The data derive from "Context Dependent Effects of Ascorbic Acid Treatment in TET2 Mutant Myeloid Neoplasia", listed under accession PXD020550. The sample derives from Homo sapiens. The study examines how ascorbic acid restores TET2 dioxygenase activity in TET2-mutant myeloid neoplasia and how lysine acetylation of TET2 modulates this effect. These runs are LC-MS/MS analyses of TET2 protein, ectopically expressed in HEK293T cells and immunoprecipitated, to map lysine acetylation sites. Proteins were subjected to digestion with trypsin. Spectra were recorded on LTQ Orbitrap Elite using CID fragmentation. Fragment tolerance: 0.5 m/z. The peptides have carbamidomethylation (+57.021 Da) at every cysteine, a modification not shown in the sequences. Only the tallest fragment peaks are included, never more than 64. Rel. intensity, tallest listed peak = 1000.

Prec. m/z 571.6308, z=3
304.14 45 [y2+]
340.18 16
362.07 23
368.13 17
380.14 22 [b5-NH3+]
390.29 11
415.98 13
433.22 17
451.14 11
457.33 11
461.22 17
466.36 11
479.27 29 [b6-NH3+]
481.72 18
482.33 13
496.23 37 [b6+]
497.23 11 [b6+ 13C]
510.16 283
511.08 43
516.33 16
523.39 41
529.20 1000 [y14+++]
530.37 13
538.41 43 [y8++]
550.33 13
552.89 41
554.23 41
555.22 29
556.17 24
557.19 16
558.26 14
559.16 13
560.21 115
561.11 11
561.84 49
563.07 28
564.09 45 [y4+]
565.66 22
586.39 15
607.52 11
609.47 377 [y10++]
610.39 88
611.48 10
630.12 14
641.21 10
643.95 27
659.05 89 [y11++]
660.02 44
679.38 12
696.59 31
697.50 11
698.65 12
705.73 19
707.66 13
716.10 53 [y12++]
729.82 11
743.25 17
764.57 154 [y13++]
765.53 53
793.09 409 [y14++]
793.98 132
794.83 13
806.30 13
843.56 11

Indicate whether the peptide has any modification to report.
No modification to report.

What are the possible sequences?
GAGPNVAAIREIMEER
Probability: 99%